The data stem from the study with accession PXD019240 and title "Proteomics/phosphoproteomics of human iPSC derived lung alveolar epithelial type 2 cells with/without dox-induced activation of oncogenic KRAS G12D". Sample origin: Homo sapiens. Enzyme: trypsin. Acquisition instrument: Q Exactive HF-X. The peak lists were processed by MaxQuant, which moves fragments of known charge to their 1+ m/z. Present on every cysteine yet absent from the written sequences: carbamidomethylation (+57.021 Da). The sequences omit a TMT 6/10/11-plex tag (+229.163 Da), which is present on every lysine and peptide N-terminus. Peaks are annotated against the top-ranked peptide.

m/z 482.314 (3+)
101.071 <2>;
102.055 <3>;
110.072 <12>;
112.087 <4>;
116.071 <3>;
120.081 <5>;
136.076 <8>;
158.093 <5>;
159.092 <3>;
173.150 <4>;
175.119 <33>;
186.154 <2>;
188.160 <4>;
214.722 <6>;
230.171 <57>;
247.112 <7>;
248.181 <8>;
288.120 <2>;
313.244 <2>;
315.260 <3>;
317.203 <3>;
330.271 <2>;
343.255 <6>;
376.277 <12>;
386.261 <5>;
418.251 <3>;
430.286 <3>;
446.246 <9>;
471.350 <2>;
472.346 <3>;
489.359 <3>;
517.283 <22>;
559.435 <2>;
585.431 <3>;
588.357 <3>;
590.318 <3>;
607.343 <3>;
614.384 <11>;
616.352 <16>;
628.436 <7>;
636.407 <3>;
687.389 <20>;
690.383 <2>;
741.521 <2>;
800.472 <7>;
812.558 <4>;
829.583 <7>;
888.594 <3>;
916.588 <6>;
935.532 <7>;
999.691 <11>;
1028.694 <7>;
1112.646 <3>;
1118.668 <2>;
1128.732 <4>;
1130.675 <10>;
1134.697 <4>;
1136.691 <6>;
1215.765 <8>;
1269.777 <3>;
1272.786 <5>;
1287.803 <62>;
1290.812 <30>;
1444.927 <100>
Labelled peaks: 175.119 y1 +R | 829.583 y5 | 999.691 y7 +AV | 1128.732 y8 +E | 317.203 b1 +S | 446.246 b2 +E | 517.283 b3 +A | 616.352 b4 +V | 687.389 b5 +A | 800.472 b6 +L | 158.093 y1-NH3 | 628.436 y3-NH3 | 741.521 y4-NH3 | 812.558 y5-NH3 | 418.251 a2 | 588.357 a4 | 1444.927 parent | 102.055 Imm-E | 112.087 Imm-R-NH3 | 230.171 cleaved tag
Putative peptide: SEAVALLKR [0.99]
Modifications: only the fixed ones | Chemical formula: C59[13C]8H119N15[15N]2O17 | Calculated monoisotopic mass: 1443.9179 Da | Cleavages seen: 7 of 8 | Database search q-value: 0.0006 | Protein: E3 ubiquitin-protein ligase LNX (LNX1, Q8TBB1) | Organism: Homo sapiens | Stretches of unproven order: L7-K8